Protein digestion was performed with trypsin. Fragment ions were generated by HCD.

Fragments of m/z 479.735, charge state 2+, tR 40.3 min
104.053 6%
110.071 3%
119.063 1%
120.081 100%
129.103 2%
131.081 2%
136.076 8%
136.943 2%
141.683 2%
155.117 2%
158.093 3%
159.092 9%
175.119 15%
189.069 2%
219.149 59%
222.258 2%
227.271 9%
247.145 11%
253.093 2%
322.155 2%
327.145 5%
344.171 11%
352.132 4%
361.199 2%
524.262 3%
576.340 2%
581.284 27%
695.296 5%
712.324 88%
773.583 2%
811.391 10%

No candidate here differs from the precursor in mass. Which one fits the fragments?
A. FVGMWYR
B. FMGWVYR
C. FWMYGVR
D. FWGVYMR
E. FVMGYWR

Option: E; peptide: FVMGYWR.

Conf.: 99%
Peaks accounted for:
104.053: Imm-M
120.081: Imm-F
136.076: Imm-Y
158.093: y1-NH3
159.092: Imm-W
175.119: y1
189.069: internal-MG
219.149: a2
247.145: b2
344.171: y2-NH3
352.132: internal-MGY
361.199: y2
524.262: y3
581.284: y4
695.296: y5-NH3
712.324: y5
811.391: y6